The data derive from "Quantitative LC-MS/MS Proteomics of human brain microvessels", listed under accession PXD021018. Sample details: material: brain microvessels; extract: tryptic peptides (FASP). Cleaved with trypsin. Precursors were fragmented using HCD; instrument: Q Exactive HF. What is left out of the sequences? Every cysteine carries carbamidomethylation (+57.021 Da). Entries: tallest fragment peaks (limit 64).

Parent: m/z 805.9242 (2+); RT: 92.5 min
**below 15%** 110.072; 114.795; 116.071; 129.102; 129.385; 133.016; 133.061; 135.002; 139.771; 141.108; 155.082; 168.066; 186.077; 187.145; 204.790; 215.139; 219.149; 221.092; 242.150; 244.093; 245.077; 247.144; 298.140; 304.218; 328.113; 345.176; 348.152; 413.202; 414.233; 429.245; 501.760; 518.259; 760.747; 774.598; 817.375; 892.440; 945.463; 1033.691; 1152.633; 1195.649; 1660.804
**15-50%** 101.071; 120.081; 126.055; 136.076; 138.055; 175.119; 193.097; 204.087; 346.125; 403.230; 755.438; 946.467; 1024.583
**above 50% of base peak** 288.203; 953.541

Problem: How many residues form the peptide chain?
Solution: The peptide has 14 residues.

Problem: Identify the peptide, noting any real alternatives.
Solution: EDTLQAPTPLQIER, 0.99

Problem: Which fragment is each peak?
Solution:
101.071 → imm Q
175.119 → y1
245.077 → b2
328.113 → b3-H2O
346.125 → b3
414.233 → internal TLQA
755.438 → y6
953.541 → y8
1024.583 → y9
1152.633 → y10

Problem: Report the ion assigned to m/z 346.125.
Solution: m/z 346.125 corresponds to b3, i.e. the first 3 residues (EDT), charge 1+.

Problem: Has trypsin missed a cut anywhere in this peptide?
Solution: The peptide contains none.